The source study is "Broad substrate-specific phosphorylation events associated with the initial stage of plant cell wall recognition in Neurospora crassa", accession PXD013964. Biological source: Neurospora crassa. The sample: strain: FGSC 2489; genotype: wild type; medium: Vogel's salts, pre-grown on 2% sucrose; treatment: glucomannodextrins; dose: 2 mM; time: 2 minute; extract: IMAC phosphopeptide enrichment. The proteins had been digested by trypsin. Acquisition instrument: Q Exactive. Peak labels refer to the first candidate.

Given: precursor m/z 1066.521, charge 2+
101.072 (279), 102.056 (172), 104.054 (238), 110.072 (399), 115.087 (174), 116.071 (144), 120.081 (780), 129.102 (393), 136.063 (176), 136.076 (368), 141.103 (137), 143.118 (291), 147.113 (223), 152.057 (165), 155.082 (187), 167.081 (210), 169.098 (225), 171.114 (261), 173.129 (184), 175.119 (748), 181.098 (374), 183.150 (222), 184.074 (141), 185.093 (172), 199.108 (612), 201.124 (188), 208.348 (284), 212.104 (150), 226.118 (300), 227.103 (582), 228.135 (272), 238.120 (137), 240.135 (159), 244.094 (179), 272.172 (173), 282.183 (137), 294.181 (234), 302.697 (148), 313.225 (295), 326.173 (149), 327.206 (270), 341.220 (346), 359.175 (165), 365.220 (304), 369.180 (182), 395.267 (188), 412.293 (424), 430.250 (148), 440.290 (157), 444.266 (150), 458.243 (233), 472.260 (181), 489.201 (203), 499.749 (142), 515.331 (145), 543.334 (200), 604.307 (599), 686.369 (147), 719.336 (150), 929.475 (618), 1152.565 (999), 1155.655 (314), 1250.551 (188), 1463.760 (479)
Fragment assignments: 1152.57: y11-H3PO4+; 175.12: y1+; 929.48: y8+; 604.31: y5+; 1463.76: y14-H3PO4+; 412.29: a5+; 129.10: a2+; 341.22: internal GLGI; 101.07: imm. Q; 228.14: internal GLG; 327.21: b4+; 104.05: imm. M; 1250.55: y11+; 102.06: imm. E; 440.29: b5+; 719.34: y6+; 326.17: internal PID
Proposed peptide: VGLGIMPTIPGS(ph)PIDATQER [strong]
Intensity explained: 37%; Protein: Uncharacterized protein (NCU12021, V5IKD2); Protein's organism: Neurospora crassa